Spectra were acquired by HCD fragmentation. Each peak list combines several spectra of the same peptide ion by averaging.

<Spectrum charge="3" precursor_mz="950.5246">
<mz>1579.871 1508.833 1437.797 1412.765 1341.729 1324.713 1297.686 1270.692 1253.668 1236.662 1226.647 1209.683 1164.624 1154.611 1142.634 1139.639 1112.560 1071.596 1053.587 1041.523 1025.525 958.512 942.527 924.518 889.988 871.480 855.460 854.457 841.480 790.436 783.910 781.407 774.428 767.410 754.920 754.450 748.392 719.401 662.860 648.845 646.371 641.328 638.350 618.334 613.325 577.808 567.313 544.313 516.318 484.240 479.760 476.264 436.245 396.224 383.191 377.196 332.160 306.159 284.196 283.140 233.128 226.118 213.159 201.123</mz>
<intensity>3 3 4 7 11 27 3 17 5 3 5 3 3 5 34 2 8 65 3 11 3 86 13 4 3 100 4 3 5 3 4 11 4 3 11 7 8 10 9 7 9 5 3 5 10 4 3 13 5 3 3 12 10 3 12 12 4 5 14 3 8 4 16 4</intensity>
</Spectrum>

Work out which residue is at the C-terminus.
R, that is, arginine.

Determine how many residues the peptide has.
28 residues long.

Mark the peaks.
m/z 306.159: y2
m/z 377.196: y3
m/z 476.264: y4
m/z 646.371: y6
m/z 774.428: y7
m/z 871.480: y8
m/z 436.245: y8^2
m/z 958.512: y9
m/z 479.760: y9^2
m/z 1071.596: y10
m/z 1142.634: y11
m/z 1270.692: y12
m/z 1341.729: y13
m/z 1412.765: y14
m/z 213.159: b2
m/z 284.196: b3
m/z 544.313: b5
m/z 754.450: b7
m/z 841.480: b8
m/z 942.527: b9
m/z 1209.683: b12
m/z 1324.713: b13
m/z 1437.797: b14
m/z 1508.833: b15
m/z 1579.871: b16
m/z 854.457: y8-17
m/z 1053.587: y10-18
m/z 1253.668: y12-17
m/z 662.860: y13-17^2
m/z 754.920: y15-17^2
m/z 1226.647: y24-17^2
m/z 924.518: b9-18
m/z 516.318: a5
m/z 201.123: LS internal
m/z 226.118: PQ internal
m/z 283.140: PQG internal
m/z 332.160: APY internal
m/z 383.191: PVAD internal
m/z 396.224: PQGI internal
m/z 567.313: PVADIA internal
m/z 855.460: y8-17 isotope

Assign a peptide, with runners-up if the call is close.
VIAPYPLSTPVADIAAQALSPQGIVAMR, 99%

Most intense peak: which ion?
The ion y8 accounts for m/z 871.480: the last 8 residues (PQGIVAMR), charge 1+.